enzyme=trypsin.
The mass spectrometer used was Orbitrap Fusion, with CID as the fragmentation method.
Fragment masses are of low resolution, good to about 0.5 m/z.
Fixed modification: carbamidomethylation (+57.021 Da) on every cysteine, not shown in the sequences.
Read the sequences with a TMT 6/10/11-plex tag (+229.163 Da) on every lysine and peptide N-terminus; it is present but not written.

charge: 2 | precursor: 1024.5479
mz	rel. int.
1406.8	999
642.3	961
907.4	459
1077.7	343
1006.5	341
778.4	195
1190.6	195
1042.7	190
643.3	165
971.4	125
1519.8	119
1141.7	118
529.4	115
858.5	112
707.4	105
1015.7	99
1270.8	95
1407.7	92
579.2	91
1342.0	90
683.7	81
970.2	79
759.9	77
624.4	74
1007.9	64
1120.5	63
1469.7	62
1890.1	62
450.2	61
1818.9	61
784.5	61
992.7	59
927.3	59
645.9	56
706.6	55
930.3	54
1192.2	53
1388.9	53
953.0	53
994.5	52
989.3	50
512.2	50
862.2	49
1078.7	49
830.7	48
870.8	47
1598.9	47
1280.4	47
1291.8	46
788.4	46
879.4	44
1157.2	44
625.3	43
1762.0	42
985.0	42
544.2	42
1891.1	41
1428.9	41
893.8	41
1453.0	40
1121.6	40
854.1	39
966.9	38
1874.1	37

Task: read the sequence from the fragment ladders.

With a charge of 2+, the precursor at m/z 1024.5479 amounts to 2047.081 Da as a neutral molecule.

Starting from water plus a proton (19.018), the y series reads from the C-terminus:
y? 529.4: +510.4 = residues not identified by this step
y? 642.3: +112.9 = L/I
y? 858.5: +216.2 = possibly D + T, or E + S (order not shown)
y? 971.4: +112.9 = L/I
y? 1042.7: +71.3 = A
y? 1141.7: +99.0 = V
y? 1270.8: +129.1 = E
y? 1342.0: +71.2 = A
y? 1469.7: +127.7 = Q
y? 1762.0: +292.3 = possibly E + Y (order not shown)
Remaining mass between the last y ion and MH+: 286.1 = G with the terminal +229.16

The b series is read from the N-terminus and starts from a proton (1.007):
b2 450.2: +449.2 = possibly G + Y, after taking off the terminal +229.16 (order not shown)
b3 579.2: +129.0 = E
b4 707.4: +128.2 = Q
b5 778.4: +71.0 = A
b6 907.4: +129.0 = E
b7 1006.5: +99.1 = V
b8 1077.7: +71.2 = A
b9 1190.6: +112.9 = L/I
b10 1291.8: +101.2 = T
b11 1406.8: +115.0 = D
b12 1519.8: +113.0 = L/I
b? 1874.1: +354.3 = residues not identified by this step
From: last b ion; to: whole peptide (MH+ - H2O); difference: 156.0 = R

Across the two ladders, b 450.2 to the complement of y 1762.0: 163.1 = Y

Partial sequence: GYEQAEVALTDL[gap 354.3]R. Any L could be I.

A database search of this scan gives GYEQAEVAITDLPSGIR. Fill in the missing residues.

354.3: PSGI, 354.190 by calculation
The whole peptide comes to 2047.079 Da, against 2047.081 measured.

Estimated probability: 0.99
Peaks accounted for:
* 529.4 = y5+
* 642.3 = y6+
* 858.5 = y8+
* 971.4 = y9+
* 1042.7 = y10+
* 1141.7 = y11+
* 1270.8 = y12+
* 1342.0 = y13+
* 1469.7 = y14+
* 1762.0 = y16+
* 450.2 = b2+
* 579.2 = b3+
* 707.4 = b4+
* 778.4 = b5+
* 907.4 = b6+
* 1006.5 = b7+
* 1077.7 = b8+
* 1190.6 = b9+
* 1291.8 = b10+
* 1406.8 = b11+
* 1519.8 = b12+
* 1874.1 = b16+
* 624.4 = y6-H2O+
* 879.4 = a6+
* 1015.7 = prec-H2O++
* 643.3 = y6+ iso1
* 1078.7 = b8+ iso1
* 1407.7 = b11+ iso1